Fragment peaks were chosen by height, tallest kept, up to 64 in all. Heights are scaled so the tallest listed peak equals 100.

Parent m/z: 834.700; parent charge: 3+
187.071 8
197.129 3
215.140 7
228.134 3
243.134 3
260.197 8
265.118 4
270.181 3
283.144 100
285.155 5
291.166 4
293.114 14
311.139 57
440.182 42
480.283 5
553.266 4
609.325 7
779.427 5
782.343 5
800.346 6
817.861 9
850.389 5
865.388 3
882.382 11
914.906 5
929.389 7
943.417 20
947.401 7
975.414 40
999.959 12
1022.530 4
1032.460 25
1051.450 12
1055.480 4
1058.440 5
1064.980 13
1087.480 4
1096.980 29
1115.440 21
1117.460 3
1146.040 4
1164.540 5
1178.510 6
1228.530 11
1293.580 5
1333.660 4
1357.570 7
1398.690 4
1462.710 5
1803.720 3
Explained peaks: 260.197 = y2 +IK | 480.283 = y4 +GY | 609.325 = y5 +E | 782.343 = y12^2+ | 817.861 = y13^2+ +A | 882.382 = y14^2+ +E | 975.414 = y16^2+ +GE | 311.139 = b2 +FY | 440.182 = b3 +E | 553.266 = b4 +L | 947.401 = b15^2+ | 1178.510 = b19^2+ | 850.389 = y14-CH4SO^2+ | 943.417 = y16-CH4SO^2+ | 1087.480 = y18-H2O^2+ | 283.144 = a2 | 187.071 = internal-GE | 215.140 = internal-EL-CO | 243.134 = internal-EL | 265.118 = internal-YE-CO | 293.114 = internal-YE
Putative peptide: FYELGEEAMEM[Oxidation]FREDEGYIK - 55% or FYELGEEAM[Oxidation]EMFREDEGYIK - 40%
The site of the modification is ambiguous.
Source protein: Potassium voltage-gated channel subfamily A member 2 (Kcna2, P63141)
Location: 115-134
Taxon: Mus musculus

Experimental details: The sample derives from Mus musculus. Experimental condition: material: brain. Digest: trypsin. The peptides were measured on Q Exactive.